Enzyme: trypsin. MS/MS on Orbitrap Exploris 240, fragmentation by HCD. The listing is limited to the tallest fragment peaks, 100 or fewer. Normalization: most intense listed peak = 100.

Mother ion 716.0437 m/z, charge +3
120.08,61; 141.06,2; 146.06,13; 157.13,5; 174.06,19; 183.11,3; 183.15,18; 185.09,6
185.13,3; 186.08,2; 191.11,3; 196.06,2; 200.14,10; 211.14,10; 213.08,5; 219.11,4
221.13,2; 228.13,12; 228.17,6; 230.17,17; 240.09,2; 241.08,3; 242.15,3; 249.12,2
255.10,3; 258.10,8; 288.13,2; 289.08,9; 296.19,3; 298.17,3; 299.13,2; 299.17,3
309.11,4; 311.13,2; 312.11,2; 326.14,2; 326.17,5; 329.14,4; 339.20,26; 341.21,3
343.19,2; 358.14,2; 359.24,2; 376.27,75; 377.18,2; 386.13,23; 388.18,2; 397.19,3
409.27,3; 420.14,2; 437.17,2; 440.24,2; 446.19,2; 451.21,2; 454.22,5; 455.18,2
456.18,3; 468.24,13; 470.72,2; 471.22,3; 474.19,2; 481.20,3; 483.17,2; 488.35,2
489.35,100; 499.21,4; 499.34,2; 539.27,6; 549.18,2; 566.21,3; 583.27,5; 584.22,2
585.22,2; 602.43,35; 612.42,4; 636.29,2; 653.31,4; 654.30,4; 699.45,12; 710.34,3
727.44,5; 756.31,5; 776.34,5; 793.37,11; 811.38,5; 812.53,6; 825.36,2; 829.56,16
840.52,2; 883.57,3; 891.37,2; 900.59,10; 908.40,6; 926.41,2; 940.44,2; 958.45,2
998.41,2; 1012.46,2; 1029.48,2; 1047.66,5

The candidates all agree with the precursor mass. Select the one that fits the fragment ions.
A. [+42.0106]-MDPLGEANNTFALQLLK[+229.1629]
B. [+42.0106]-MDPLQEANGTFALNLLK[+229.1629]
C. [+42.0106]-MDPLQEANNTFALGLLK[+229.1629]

Answer B: [+42.0106]-MDPLQEANGTFALNLLK[+229.1629].

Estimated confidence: confident
Peak identities:
120.08: F immonium
146.06: a1+
157.13: AL-CO internal
174.06: b1+
183.15: PL-CO internal
185.09: DP-CO internal
185.13: AL internal
186.08: AN internal
191.11: FA-CO internal
200.14: LN-CO internal
211.14: PL internal
213.08: DP internal
219.11: FA internal
221.13: TF-CO internal
228.13: LN internal
230.17: cleaved tag
240.09: QE-H2O internal
242.15: LQ internal
249.12: TF internal
258.10: QE internal
289.08: b2+
299.17: ALN internal
311.13: QEA-H2O internal
326.17: DPL internal
329.14: QEA internal
339.20: PLQ internal
341.21: LNL internal
358.14: a3+
359.24: y1-NH3+
376.27: y1+
377.18: GTFA internal
386.13: b3+
454.22: DPLQ internal
468.24: PLQE internal
471.22: a4+
481.20: b4-H2O+
489.35: y2+
499.21: b4+
539.27: PLQEA internal
602.43: y3+
653.31: PLQEAN internal
699.45: y4-NH3+
756.31: b6+
812.53: y5-NH3+
829.56: y5+
883.57: y6-NH3+
900.59: y6+
998.41: b9+
1047.66: y7+